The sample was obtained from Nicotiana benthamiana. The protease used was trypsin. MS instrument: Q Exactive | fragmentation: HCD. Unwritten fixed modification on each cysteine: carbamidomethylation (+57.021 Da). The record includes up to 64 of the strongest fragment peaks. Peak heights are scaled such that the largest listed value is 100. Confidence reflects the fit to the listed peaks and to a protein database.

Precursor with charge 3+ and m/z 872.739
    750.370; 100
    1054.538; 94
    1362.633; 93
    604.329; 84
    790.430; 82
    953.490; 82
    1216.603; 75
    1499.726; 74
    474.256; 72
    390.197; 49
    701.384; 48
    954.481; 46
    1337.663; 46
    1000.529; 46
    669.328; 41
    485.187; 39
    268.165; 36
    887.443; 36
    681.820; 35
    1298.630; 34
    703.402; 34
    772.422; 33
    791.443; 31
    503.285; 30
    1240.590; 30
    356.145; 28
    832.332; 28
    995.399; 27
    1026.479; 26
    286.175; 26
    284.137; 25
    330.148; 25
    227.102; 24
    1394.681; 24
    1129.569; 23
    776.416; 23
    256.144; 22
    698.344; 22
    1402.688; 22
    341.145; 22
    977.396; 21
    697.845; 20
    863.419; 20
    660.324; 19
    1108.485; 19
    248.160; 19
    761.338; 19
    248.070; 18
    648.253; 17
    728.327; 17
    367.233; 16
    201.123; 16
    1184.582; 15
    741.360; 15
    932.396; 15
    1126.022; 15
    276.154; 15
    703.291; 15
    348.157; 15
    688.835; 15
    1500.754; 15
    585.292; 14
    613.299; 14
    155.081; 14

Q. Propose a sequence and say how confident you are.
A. {"ISM(ox)PEEEYLNGPGETYSVTLNEK": "99%"}

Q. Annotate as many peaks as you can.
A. y9 (1054.538); y5 (604.329); y7 (790.430); y8 (953.490); y3 (390.197); y12 (1337.663); y12^2 (669.328); internal PEEE (485.187); y6 (703.402); y7-18 (772.422); y4 (503.285); y11 (1240.590); internal PEE (356.145); b7 (832.332); b8 (995.399); b3-18 (330.148); internal PE (227.102); y13 (1394.681); y13^2 13C (698.344); internal GPGE (341.145); b8-18 (977.396); y13^2 (697.845); y12-18^2 (660.324); b9 (1108.485); internal PEEEYL (761.338); internal PEEEY (648.253); b2 (201.123); y20-18^2 (1126.022); y2 (276.154); b6 (703.291); b3 (348.157); y13-18^2 (688.835); internal GP (155.081)

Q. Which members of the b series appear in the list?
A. b2, b3, b6, b7, b8 and b9.

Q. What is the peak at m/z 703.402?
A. At m/z 703.402 the ion is y6, which denotes the last 6 residues (VTLNEK), charge 1+.